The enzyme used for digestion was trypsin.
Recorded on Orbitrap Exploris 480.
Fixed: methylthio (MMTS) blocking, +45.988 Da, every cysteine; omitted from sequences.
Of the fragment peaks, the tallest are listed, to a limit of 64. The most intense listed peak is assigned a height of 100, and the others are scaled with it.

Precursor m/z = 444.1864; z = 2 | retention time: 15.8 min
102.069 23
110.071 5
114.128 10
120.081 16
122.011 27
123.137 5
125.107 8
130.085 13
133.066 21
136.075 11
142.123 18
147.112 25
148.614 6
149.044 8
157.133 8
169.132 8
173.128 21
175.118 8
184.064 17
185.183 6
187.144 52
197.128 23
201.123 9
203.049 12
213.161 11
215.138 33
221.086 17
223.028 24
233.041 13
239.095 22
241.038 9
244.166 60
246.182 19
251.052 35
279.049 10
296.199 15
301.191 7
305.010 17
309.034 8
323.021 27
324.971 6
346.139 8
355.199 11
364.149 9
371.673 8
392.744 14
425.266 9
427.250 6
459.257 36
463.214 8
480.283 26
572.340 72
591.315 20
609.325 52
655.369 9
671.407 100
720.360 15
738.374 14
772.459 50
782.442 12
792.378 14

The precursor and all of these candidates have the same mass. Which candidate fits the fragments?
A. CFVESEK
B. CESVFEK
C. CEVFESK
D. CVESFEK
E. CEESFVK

E
Matched fragment ions of the b and y series: 2 for A, 4 for B, 4 for C, 2 for D and 6 for E.

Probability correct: 0.98
Annotation:
120.081: imm F
122.011: a_1
130.085: y_1-NH3
147.112: y_1
246.182: y_2
251.052: a_2
279.049: b_2
346.139: internal ESF-H2O
364.149: internal ESF
480.283: y_4
591.315: y_5-H2O
609.325: y_5
720.360: y_6-H2O
738.374: y_6